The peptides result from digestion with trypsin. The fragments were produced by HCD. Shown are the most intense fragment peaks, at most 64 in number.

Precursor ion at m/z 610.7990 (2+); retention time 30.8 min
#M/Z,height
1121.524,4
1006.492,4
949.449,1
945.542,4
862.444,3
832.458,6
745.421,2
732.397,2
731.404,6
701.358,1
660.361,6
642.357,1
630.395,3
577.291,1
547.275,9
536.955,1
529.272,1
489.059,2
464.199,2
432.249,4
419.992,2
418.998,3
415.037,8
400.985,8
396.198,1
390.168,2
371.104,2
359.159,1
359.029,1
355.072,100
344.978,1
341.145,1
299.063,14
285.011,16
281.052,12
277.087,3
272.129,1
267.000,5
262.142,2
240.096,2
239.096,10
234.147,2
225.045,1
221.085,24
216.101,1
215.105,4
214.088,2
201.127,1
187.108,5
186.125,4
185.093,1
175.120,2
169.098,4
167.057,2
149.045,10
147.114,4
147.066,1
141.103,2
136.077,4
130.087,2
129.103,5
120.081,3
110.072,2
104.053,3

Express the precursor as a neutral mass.
The neutral mass is 1219.583 Da, from (m/z − 1.00728) × 2.

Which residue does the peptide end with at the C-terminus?
That is lysine (K).

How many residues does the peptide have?
12 residues.

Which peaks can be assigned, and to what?
147.114 is y1; 262.142 is y2; 432.249 is y4; 547.275 is y5; 660.361 is y6; 731.404 is y7; 862.444 is y8; 1006.492 is y10; 1121.524 is y11; 215.105 is b2; 272.129 is b3; 359.159 is b4; 129.103 is y1-H2O; 130.087 is y1-NH3; 529.272 is y5-H2O; 642.357 is y6-H2O; 341.145 is b4-H2O; 187.108 is a2; 104.053 is immonium M

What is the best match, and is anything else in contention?
VDGSMALN[Deamidated]GIDK
Match probability: 99%
Other contenders: none close

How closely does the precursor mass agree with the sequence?
Theoretical m/z = 610.7950, thus error = +6.5 ppm.